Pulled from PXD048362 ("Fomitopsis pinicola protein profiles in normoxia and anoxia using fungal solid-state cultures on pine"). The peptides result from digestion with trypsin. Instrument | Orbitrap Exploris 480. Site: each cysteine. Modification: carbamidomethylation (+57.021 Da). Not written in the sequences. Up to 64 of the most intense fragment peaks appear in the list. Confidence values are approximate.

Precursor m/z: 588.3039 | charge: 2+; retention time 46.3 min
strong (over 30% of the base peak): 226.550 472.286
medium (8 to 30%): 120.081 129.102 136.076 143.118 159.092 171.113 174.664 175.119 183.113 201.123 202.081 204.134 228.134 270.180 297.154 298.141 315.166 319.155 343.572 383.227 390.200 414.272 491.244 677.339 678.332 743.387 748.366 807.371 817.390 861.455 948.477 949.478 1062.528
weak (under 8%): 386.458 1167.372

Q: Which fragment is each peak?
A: y2 +GK (204.13) | y3 +D (319.16) | y4 +A (390.20) | y5 +T (491.24) | y6 +W (677.34) | y7 +A (748.37) | y8 +L (861.46) | y9 +S (948.48) | y10 +N (1062.53) | b2 +IN (228.13) | b3 +S (315.17) | y1-18 (129.10) | b3-18 (297.15) | b3-17 (298.14) | W immonium (159.09) | y9 isotope (949.48)

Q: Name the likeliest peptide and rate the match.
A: INSLAWTADGK, 99%

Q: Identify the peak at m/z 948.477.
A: m/z 948.477 = y9; the last 9 residues (SLAWTADGK), charge 1+.